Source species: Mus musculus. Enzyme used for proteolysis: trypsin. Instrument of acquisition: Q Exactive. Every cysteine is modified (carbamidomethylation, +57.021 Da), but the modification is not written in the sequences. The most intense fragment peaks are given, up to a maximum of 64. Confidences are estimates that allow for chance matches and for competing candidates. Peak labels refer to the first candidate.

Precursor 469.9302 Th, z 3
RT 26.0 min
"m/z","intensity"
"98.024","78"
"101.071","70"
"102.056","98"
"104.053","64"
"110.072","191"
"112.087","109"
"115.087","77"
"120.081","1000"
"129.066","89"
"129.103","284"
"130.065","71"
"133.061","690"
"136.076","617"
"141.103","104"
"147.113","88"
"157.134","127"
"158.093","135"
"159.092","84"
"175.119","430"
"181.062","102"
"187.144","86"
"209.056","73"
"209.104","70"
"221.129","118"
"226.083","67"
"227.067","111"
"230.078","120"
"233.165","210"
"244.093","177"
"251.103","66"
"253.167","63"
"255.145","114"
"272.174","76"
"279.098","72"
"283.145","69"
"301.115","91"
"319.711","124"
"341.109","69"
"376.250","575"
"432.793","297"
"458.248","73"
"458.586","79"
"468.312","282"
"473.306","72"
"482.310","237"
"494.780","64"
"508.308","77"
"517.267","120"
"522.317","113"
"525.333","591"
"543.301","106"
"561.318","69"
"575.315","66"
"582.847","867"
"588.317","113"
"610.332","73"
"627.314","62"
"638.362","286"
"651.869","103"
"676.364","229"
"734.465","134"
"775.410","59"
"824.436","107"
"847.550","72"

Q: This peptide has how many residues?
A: Length: 12 residues.

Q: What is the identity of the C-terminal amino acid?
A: Arginine, written R.

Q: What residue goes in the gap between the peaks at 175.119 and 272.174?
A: The gap comes to 97.055. The residue that fits is proline (P), residue mass 97.053.

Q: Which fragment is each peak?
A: y1 = 175.119, y2 = 272.174, y4 = 482.310, y5++ = 319.711, y6++ = 376.250, y7++ = 432.793, y8++ = 468.312, y9++ = 525.333, y10++ = 582.847, b2 = 244.093, y1-NH3 = 158.093, y2-NH3 = 255.145, y6-NH3 = 734.465, y7-NH3 = 847.550, y11-NH3++ = 638.362, b2-H2O = 226.083, b2-NH3 = 227.067, b3-H2O = 341.109, int(DN) = 230.078, int(DNA) = 301.115, Imm-Q = 101.071, Imm-R-NH3 = 112.087

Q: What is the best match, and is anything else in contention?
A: DQDNAIIRPLPR - firm, 99%